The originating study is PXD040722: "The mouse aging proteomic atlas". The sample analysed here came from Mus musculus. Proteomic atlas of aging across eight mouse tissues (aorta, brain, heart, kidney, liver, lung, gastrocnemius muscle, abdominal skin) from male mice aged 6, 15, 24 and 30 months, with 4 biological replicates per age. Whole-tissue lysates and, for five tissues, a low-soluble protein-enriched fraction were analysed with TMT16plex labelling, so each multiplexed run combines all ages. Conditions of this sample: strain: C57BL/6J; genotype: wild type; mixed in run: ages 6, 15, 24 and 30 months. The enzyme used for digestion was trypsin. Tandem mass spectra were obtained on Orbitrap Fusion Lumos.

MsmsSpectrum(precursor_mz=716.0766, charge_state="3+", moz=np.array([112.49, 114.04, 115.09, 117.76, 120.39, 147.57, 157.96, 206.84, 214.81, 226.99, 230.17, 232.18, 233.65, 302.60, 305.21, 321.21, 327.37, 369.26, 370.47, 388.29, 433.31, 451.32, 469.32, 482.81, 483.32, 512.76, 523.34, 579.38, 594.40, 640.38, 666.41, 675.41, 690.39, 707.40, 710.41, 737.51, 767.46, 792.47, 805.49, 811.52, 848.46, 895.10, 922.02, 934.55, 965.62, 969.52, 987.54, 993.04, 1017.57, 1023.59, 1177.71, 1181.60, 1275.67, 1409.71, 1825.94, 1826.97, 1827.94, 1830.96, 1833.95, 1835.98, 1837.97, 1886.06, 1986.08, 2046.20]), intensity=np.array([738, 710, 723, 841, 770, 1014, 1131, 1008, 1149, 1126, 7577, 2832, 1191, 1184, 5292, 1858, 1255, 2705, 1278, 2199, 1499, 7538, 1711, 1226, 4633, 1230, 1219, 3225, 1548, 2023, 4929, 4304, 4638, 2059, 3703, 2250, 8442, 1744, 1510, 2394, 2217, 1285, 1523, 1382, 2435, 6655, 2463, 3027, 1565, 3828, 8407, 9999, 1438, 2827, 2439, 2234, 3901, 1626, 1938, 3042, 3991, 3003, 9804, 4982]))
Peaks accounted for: y1 = 451.32, y2 = 579.38, y3 = 666.41, y4 = 767.46, y6 = 969.52, y8 = 1181.60, y9 = 1409.71, b1 = 737.51, b1(2+) = 369.26, b2 = 965.62, b2(2+) = 483.32, b4 = 1177.71, b6(2+) = 690.39, b9(2+) = 848.46, y1-H2O = 433.31, precursor-NH3(3+) = 710.41, intact tag = 305.21
Match: [+304.2071]-K[+304.2071]K[+100.0160]PDSDTSQK[+304.2071]
How sure: 0.90
Chemical formula: C74[13C]21H159N17[15N]6O31 | Calculated monoisotopic mass: 2145.2099 Da | Precursor mass error: -0.9 ppm | Share of listed intensity explained: 44% | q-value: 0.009